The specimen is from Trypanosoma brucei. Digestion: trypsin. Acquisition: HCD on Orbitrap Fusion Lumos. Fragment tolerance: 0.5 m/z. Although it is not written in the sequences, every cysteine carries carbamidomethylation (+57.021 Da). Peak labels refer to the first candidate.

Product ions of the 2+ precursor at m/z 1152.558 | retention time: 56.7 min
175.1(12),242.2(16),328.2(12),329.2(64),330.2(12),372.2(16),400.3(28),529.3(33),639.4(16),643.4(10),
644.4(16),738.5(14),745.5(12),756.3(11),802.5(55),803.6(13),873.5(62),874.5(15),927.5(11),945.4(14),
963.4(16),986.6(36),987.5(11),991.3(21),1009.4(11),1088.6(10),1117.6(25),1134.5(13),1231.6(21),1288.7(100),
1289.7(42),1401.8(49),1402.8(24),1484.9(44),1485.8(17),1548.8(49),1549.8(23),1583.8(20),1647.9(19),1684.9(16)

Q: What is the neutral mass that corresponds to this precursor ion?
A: The calculation (m/z − 1.00728) × 2 returns 2303.101 Da.

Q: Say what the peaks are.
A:
1288.7  y13
329.2  y3
873.5  y9
802.5  y8
1401.8  y14
1548.8  y15
1484.9  b16-H2O
1289.7  y13 isotope
986.6  y10
529.3  y5
400.3  y4
1117.6  y11
1402.8  y14 isotope
1549.8  y15 isotope
1231.6  y12
1647.9  y16
242.2  b3
644.4  y6
639.4  b8-H2O
874.5  y9 isotope
738.5  b9-H2O
803.6  y8 isotope
175.1  y1
745.5  y7
987.5  y10 isotope
756.3  b9

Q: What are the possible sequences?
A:
#1 AIGAGADTVM(ox)LGNMLAGTDEAPGR (firm, 99%)

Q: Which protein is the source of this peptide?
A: Inosine-5'-monophosphate dehydrogenase (Tb05.1P6.110, Q57ZS7), residues 363 to 386.

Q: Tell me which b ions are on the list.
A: b3 and b9.